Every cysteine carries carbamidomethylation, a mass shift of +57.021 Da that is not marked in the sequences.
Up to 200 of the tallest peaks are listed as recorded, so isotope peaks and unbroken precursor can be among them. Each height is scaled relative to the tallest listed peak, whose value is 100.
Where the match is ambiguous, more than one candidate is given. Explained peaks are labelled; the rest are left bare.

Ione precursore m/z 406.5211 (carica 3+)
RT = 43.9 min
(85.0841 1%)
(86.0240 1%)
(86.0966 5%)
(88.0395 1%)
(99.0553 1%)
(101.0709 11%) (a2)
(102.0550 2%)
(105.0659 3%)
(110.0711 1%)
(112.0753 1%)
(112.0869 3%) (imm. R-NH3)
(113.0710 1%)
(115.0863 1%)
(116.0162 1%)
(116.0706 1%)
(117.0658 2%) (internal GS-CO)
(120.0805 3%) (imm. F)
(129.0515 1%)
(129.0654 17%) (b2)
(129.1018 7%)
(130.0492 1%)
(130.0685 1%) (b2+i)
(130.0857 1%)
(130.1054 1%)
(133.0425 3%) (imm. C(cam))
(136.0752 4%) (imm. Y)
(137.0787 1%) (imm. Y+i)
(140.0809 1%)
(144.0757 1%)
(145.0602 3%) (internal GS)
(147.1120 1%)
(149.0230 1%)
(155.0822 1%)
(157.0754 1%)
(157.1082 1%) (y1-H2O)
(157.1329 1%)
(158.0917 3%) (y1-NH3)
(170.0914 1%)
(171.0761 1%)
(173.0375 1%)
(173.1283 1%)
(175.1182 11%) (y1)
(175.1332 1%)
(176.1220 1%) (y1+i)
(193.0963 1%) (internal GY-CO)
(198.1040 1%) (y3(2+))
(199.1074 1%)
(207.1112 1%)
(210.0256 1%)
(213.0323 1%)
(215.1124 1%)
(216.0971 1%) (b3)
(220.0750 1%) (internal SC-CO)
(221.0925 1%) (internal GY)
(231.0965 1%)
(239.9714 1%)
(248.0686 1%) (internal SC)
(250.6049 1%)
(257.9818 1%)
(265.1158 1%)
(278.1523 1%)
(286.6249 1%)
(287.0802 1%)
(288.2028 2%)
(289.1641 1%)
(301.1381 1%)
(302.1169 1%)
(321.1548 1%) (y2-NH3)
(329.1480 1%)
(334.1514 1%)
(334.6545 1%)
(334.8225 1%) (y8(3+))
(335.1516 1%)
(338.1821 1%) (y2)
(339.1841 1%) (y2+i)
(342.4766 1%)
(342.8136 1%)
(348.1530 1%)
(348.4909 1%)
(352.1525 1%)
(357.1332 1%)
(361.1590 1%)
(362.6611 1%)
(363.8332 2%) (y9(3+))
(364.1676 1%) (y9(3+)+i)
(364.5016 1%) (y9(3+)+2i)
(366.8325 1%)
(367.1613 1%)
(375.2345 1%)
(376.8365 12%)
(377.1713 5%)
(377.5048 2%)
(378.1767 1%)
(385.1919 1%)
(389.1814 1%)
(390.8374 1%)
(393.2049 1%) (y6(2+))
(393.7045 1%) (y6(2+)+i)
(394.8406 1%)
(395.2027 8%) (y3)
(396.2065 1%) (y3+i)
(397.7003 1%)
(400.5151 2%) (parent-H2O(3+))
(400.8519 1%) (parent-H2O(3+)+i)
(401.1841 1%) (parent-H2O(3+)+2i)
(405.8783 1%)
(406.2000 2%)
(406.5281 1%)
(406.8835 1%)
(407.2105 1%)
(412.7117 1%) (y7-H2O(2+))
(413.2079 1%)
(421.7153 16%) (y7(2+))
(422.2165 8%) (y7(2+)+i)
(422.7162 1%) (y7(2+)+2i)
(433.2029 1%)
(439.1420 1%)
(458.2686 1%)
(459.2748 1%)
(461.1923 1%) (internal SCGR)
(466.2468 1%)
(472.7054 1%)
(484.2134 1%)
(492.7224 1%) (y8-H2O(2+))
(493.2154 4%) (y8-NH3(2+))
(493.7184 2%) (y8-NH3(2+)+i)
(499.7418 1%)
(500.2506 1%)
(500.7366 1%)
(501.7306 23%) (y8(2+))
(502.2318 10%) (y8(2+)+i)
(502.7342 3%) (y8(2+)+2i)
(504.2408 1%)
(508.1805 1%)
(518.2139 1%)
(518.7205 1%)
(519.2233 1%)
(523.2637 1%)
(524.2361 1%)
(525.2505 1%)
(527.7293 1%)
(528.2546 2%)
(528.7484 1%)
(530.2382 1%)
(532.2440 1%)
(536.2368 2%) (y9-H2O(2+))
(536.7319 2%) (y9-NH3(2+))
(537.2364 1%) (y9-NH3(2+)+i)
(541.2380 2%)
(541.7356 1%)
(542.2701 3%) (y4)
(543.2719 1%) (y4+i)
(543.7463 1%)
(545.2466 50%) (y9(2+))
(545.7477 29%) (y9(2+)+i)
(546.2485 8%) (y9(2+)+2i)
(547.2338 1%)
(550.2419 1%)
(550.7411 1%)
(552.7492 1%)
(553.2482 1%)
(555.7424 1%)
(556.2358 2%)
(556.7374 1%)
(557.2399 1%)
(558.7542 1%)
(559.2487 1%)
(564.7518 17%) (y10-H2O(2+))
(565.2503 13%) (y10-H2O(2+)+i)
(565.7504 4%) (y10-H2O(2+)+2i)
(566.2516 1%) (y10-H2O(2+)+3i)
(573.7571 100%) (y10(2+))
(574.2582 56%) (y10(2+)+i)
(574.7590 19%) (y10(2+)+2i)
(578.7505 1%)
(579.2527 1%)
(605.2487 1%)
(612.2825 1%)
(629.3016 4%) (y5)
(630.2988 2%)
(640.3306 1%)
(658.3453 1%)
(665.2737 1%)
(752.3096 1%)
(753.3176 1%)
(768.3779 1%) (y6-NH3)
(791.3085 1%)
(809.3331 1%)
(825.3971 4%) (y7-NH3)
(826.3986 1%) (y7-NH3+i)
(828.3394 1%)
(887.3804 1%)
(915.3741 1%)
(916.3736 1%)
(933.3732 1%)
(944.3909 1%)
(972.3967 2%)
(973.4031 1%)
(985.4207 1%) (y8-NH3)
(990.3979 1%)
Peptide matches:
1. AGSCGRSFGYR (prob. 0.99)
Formula: C50H76N18O16S; Order not shown by the fragments: none

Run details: Organisms in this study: Homo sapiens and Mus musculus. Proteins were subjected to digestion with trypsin. Mass spectrometer: Q Exactive.